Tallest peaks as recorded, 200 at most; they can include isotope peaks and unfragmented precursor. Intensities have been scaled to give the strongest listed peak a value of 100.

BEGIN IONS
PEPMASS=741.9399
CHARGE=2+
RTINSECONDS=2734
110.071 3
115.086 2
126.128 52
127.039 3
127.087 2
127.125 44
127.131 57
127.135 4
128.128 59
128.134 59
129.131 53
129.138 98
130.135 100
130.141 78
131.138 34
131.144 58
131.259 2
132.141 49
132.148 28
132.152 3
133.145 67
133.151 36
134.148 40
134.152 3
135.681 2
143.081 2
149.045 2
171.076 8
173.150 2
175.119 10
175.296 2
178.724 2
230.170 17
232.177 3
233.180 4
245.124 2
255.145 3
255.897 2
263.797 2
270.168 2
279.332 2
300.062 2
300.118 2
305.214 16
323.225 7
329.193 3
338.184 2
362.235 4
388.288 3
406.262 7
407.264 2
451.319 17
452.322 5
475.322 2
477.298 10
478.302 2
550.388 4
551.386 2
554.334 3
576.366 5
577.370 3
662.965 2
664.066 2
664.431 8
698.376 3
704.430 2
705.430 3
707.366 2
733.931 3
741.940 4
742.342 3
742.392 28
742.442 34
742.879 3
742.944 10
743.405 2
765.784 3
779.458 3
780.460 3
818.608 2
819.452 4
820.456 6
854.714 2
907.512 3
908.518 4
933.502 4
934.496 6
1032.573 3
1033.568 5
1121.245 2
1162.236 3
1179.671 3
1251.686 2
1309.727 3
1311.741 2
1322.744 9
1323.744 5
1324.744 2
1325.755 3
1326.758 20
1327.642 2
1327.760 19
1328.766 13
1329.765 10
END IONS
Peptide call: [TMTpro]-TAVQDNVK[TMTpro]
Est. probability: 99%
Elemental formula: C52[13C]14H113N13[15N]4O20
Monoisotopic mass: 1481.8699 Da
Mass error: -3.1 ppm
Matched intensity: 76%
Cleavages seen: 7 of 7
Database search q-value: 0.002
Protein: Aquaporin-1 (AQP1, P29972)
Protein positions: 44-51
Organism: Homo sapiens
Order not shown by the fragments: none
Ion assignments: 451.319: y1 +K[TMTpro] | 550.388: y2 +V | 664.431: y3 +N | 779.458: y4 +D | 907.512: y5 +Q | 406.262: b1 +[TMTpro]-T | 477.298: b2 +A | 576.366: b3 +V | 704.430: b4 +Q | 819.452: b5 +D | 933.502: b6 +N | 741.940: parent++ | 305.214: intact tag | 126.128: tag reporter | 127.125: tag reporter | 127.131: tag reporter | 127.135: tag reporter | 128.128: tag reporter | 128.134: tag reporter | 129.131: tag reporter | 129.138: tag reporter | 130.135: tag reporter | 130.141: tag reporter | 131.138: tag reporter | 131.144: tag reporter | 132.141: tag reporter | 132.148: tag reporter | 132.152: tag reporter | 133.145: tag reporter | 133.151: tag reporter | 134.148: tag reporter | 134.152: tag reporter | 407.264: b1 13C | 452.322: y1 13C | 478.302: b2 13C | 551.386: y2 13C | 577.370: b3 13C | 908.518: y5 13C

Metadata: The sample was prepared from Homo sapiens. Proteins were cut into peptides with trypsin. Acquired on Orbitrap Exploris 480 with HCD.